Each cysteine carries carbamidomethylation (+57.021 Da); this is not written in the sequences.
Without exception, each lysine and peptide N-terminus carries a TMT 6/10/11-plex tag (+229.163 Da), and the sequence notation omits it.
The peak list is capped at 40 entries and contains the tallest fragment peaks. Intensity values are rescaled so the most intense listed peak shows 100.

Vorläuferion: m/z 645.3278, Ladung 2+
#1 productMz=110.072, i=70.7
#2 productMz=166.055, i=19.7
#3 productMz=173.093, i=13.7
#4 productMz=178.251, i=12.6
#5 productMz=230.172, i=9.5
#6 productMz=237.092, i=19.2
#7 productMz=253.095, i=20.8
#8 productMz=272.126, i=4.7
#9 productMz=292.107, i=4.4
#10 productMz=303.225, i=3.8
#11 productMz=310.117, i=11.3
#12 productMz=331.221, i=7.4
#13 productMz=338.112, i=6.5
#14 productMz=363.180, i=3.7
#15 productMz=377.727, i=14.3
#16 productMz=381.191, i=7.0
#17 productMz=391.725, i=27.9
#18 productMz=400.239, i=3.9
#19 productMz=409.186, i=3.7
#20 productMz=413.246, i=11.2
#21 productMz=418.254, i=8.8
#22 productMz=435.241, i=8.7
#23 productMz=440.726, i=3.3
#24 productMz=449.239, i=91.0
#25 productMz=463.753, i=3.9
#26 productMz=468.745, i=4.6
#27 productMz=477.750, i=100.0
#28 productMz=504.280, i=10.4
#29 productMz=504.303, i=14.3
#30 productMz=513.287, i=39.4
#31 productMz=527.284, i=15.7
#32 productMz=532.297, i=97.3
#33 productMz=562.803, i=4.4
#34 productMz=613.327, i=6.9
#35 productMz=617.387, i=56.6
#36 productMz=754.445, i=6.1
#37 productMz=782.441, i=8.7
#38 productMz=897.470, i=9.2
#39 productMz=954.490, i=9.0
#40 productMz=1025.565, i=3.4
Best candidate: TSNIHDGVAM(+15.99)
Match probability: 99%
Elemental formula: C50[13C]4H89N14[15N]O19S | Calculated monoisotopic mass: 1288.6284 Da | Precursor error: +9.8 ppm | Bonds covered: 8 of 9 | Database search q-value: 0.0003 | Organism: Desulfitobacterium hafniense
Identified fragments:
477.750  b7 2+
532.297  b3
449.239  b6 2+
110.072  Imm-H
391.725  b5 2+
253.095  internal-HD
166.055  y1
237.092  y2
527.284  b8 2+
504.303  a3
173.093  y2-CH4SO
310.117  internal-HDG
230.172  tag ion
897.470  b6
954.490  b7
418.254  b2
782.441  b5
331.221  b1
613.327  precursor-CH4SO 2+
754.445  a5
272.126  internal-DGV
468.745  b7-H2O 2+
562.803  b9 2+
400.239  b2-H2O
303.225  a1
409.186  internal-HDGV
440.726  b6-NH3 2+

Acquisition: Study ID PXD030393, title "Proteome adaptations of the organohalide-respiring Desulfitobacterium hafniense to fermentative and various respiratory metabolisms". Species: Desulfitobacterium hafniense DCB-2. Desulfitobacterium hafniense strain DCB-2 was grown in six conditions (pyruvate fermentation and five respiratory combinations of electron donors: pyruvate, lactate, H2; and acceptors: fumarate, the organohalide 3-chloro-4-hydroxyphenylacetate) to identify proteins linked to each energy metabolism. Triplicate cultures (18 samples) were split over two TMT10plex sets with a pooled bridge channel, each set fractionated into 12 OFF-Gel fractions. Conditions of this sample: strain: DCB-2; material: cells; extract: OFF-Gel peptide fraction; fraction: 04. Digest: trypsin. Fragmentation: HCD; instrument: Orbitrap Fusion Lumos.